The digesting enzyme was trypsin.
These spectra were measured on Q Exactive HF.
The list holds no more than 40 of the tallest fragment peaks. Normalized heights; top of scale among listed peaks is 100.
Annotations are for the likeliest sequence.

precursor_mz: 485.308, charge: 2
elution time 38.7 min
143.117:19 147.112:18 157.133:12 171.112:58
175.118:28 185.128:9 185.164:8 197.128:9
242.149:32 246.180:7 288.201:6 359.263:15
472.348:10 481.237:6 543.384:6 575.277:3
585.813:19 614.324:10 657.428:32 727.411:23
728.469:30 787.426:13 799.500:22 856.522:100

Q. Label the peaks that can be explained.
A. a2+ (143.117), y1+ (147.112), AL-CO internal (157.133), b2+ (171.112), AL internal (185.128), b3+ (242.149), y2+ (246.180), y3+ (359.263), y4+ (472.348), b6-NH3+ (481.237), y5+ (543.384), y6+ (657.428), y7+ (728.469), y8+ (799.500), y9+ (856.522)

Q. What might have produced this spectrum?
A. LGAANALLVK (prob. 0.99)

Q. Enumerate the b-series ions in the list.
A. b2 and b3.

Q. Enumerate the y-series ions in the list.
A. y1, y2, y3, y4, y5, y6, y7, y8 and y9.

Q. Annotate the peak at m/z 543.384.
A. The peak at m/z 543.384 belongs to y5+, i.e. the last 5 residues (ALLVK), charge 1+.

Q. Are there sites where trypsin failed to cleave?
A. Missed sites: 0.